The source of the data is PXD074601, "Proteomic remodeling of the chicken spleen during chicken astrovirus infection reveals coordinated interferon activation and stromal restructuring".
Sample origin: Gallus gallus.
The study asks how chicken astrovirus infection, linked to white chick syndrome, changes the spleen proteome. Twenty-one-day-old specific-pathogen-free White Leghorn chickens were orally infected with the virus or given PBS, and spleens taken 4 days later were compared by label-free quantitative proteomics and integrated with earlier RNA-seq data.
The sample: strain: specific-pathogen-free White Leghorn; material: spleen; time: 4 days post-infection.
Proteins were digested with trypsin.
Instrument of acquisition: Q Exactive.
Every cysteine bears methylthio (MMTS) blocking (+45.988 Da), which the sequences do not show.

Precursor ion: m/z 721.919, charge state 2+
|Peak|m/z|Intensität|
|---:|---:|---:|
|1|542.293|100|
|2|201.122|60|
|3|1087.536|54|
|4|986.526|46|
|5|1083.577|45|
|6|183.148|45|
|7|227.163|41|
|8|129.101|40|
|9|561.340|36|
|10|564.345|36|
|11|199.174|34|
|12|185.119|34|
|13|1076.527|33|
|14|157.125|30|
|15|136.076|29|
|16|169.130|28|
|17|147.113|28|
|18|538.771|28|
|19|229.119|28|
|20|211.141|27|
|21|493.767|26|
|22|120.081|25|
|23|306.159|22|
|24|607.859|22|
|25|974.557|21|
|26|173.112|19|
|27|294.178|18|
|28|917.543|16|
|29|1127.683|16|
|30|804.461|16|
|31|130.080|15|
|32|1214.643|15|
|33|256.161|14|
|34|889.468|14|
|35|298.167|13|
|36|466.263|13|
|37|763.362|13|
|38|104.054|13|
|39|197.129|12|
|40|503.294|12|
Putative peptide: DISPLLKDPVAFK (confidence 0.99)
Molecular formula: C68H111N15O19
Intensity explained: 30%
Measured neutral mass: 1441.823 Da
Order not fixed by the main ion series: D1-I2, P4-L5, K7-D8, P9-A11
Peaks accounted for: immonium F at 120.08, y(1)-H2O at 129.10, y(1) at 147.11, a(2) at 201.12, b(2) at 229.12, y(2) at 294.18, y(5) at 561.34, y(10)^2 at 564.35, y(11)^2 at 607.86, y(7) at 804.46, y(8) at 917.54, y(10) at 1127.68